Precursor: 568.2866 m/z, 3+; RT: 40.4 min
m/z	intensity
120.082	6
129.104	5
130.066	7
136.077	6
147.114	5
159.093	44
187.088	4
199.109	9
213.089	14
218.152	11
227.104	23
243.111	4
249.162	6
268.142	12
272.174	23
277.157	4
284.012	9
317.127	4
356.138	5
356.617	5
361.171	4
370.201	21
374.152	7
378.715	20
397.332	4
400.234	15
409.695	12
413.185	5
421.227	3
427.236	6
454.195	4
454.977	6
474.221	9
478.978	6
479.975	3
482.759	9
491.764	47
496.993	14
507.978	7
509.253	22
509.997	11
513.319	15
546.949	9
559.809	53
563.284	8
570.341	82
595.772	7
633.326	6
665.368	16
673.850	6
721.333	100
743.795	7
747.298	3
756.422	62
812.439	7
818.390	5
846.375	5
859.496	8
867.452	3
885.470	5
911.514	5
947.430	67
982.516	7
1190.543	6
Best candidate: [Gln->pyro-Glu]-QRPGSPDPEWGLQPR
ID confidence: confident, 99%
PTMs: cyclisation to pyroglutamate on the N-terminus
Calculated monoisotopic mass: 1701.8223 Da
Error: +9.2 ppm
Explained intensity: 70%
Bond coverage: 9 of 14
Organism: Homo sapiens
Measured neutral mass: 1701.838 Da
Order taken from the database: Q1-R2, P3-S5, P6-D7, P14-R15
Peak identities: 159.093 (imm. W) | 199.109 (internal-PE-CO) | 213.089 (internal-PD) | 227.104 (internal-PE) | 268.142 (b2+) | 272.174 (y2+) | 361.171 (b7++) | 370.201 (y6-NH3++) | 378.715 (y6++) | 400.234 (y3+) | 409.695 (b8++) | 413.185 (internal-PEW) | 454.195 (internal-PGSPD) | 474.221 (b9++) | 482.759 (y8-H2O++) | 491.764 (y8++) | 509.253 (b5+) | 513.319 (y4+) | 570.341 (y5+) | 595.772 (b11++) | 721.333 (b7+) | 756.422 (y6+) | 818.390 (b8+) | 867.452 (y7-H2O+) | 885.470 (y7+) | 947.430 (b9+) | 982.516 (y8+) | 1190.543 (b11+)

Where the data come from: Biological source: Homo sapiens. The proteins underwent trypsin digestion. Ions fragmented via HCD.